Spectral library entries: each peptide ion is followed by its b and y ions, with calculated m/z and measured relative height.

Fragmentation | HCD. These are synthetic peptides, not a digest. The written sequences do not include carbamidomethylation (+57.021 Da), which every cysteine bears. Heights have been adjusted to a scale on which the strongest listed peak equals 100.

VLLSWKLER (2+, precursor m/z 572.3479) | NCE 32
175.119 (17) y1
213.160 (81) b2
273.174 (1) y4^2
304.162 (7) y2
326.244 (9) b3
366.214 (10) y5^2
409.730 (29) y6^2
413.276 (5) b4
417.246 (19) y3
466.272 (76) y7^2
522.814 (51) y8^2
545.341 (33) y4
599.355 (1) b5
727.450 (1) b6
731.420 (36) y5
818.452 (100) y6
840.534 (1) b7
931.536 (99) y7
969.577 (2) b8
1044.620 (11) y8

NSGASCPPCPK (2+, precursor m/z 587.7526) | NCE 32
147.113 (5) y1
202.082 (36) b2
244.166 (15) y2
259.104 (19) b3
330.141 (11) b4
404.196 (4) y3
417.173 (6) b5
501.249 (10) y4
598.302 (100) y5
758.332 (21) y6
845.364 (47) y7
916.402 (15) y8
973.423 (40) y9
1060.455 (7) y10

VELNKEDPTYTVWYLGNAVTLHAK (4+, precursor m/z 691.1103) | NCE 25
147.113 (10) y1
229.118 (47) b2
455.759 (6) y9^2
463.235 (6) b8^2
512.301 (9) y10^2
513.759 (8) b9^2
569.341 (15) y5
593.833 (18) y11^2
645.344 (15) y17^3
645.814 (12) b11^2
668.409 (13) y6
686.872 (99) y12^2
736.406 (19) y13^2
786.930 (18) y14^2
788.388 (100) b13^2
807.413 (18) y21^3
828.410 (13) b7
845.108 (42) y22^3
853.489 (8) y8
868.462 (15) y15^2
910.510 (21) y9
1023.595 (8) y10
1026.510 (9) b9
1186.658 (7) y11

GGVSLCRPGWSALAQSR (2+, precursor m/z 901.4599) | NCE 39
175.119 (69) y1
214.119 (25) b3
262.151 (15) y2
301.151 (22) b4
414.235 (11) b5
461.247 (10) y4
671.340 (10) b13^2
730.366 (22) b7
732.400 (14) y7
918.479 (14) y8
975.501 (15) y9
1072.553 (100) y10
1341.673 (10) b13

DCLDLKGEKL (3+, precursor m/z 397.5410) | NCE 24
132.102 (5) y1
223.634 (1) y4^2
260.197 (4) y2
276.065 (31) b2
287.682 (9) y5^2
344.224 (71) y6^2
373.181 (1) b6^2
389.149 (7) b3
389.239 (1) y3
401.737 (53) y7^2
446.261 (21) y4
458.279 (100) y8^2
504.176 (11) b4
538.294 (16) y9^2
574.356 (8) y5
617.260 (1) b5
687.440 (3) y6
802.467 (5) y7
931.419 (1) b8

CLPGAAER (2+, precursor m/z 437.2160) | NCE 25
175.119 (2) y1
274.122 (19) b2
300.659 (36) y6^2
357.201 (1) y7^2
371.175 (1) b3
375.199 (1) y3
446.236 (1) y4
503.257 (5) y5
600.310 (100) y6
713.394 (1) y7

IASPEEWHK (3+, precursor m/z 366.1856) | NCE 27
147.113 (9) y1
185.128 (8) b2
235.629 (1) y3^2
272.160 (1) b3
284.172 (7) y2
364.672 (1) y5^2
369.213 (1) b4
413.198 (100) y6^2
456.714 (23) y7^2
470.251 (7) y3
492.233 (6) y8^2
498.256 (1) b5
599.294 (10) y4
728.336 (15) y5
825.389 (22) y6
912.421 (1) y7

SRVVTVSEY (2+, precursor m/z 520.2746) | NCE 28
182.081 (63) y1
244.140 (1) b2
272.166 (1) b5^2
311.124 (5) y2
321.700 (1) b6^2
343.209 (1) b3
365.216 (3) b7^2
398.156 (10) y3
429.738 (2) b8^2
442.277 (12) b4
497.224 (1) y4
543.325 (12) b5
598.272 (1) y5
642.393 (52) b6
697.340 (1) y6
729.425 (38) b7
858.468 (100) b8

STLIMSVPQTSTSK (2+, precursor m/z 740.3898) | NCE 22
147.113 (1) y1
189.087 (3) b2
234.145 (1) y2
302.171 (23) b3
335.193 (2) y3
374.695 (1) y7^2
415.255 (29) b4
422.225 (2) y4
523.272 (3) y5
533.266 (2) y10^2
546.296 (12) b5
589.808 (5) y11^2
633.328 (6) b6
646.350 (4) y12^2
651.331 (1) y6
732.396 (7) b7
748.384 (100) y7
847.452 (17) y8
934.484 (47) y9
1058.555 (1) b10
1065.525 (62) y10
1178.609 (16) y11
1291.693 (2) y12

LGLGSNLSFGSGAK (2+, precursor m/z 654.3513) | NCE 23
147.113 (22) y1
171.113 (28) b2
218.150 (4) y2
275.171 (9) y3
284.197 (31) b3
341.218 (18) b4
362.203 (9) y4
419.225 (27) y5
428.250 (11) b5
484.246 (3) y10^2
512.757 (8) y11^2
542.293 (12) b6
566.293 (29) y6
569.299 (85) y12^2
597.809 (55) y13^2
653.325 (100) y7
742.409 (11) b8
766.409 (42) y8
880.452 (34) y9
967.484 (26) y10
1024.506 (70) y11
1137.590 (6) y12
1194.611 (11) y13

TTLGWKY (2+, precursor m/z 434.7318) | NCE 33
182.081 (12) y1
203.103 (35) b2
277.142 (1) y4^2
310.176 (100) y2
316.187 (4) b3
333.684 (2) y5^2
496.255 (9) y3
553.277 (29) y4
666.361 (14) y5
767.409 (3) y6

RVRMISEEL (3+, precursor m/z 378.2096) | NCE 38
132.102 (100) y1
206.643 (41) b3^2
256.177 (12) b2
272.163 (21) b4^2
328.705 (13) b5^2
372.221 (42) b6^2
436.742 (23) b7^2

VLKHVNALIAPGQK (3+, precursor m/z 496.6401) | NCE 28
147.113 (23) y1
213.160 (15) b2
215.126 (7) y4^2
307.187 (5) y6^2
332.193 (8) y3
346.216 (7) b6^2
381.735 (36) b7^2
429.246 (100) y4
438.277 (48) b8^2
494.819 (10) b9^2
500.283 (80) y5
530.337 (8) b10^2
574.333 (9) y11^2
613.367 (75) y6
638.380 (32) y12^2
694.922 (25) y13^2
726.451 (13) y7
762.462 (12) b7
875.546 (12) b8